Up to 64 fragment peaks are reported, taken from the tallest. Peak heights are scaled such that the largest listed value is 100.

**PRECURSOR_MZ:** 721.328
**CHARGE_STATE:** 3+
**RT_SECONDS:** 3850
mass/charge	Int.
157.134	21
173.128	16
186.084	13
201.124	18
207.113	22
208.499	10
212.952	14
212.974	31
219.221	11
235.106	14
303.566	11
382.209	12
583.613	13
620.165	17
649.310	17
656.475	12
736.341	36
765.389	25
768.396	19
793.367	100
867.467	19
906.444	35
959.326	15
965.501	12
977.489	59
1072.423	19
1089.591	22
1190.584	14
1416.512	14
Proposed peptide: SFC[Trioxidation]SM[Oxidation]AGPNLIAIGSSESAQK (confidence 40%)
Observed mass: 2160.962 Da
Fragment matches: {"649.310": "y(6)", "736.341": "y(7)", "793.367": "y(8)", "906.444": "y(9)", "977.489": "y(10)", "235.106": "b(2)", "620.165": "b(5)", "959.326": "b(9)", "1072.423": "b(10)", "207.113": "a(2)", "382.209": "GPNL internal"}

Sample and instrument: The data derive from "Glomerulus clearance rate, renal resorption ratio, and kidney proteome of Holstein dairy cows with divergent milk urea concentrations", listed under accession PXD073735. Material from Bos taurus was analysed. Sample conditions: strain: German Holstein; material: kidney cortex and medulla; medium: total mixed ration, 15% crude protein. enzyme=trypsin. Note that the instrument was Q Exactive HF.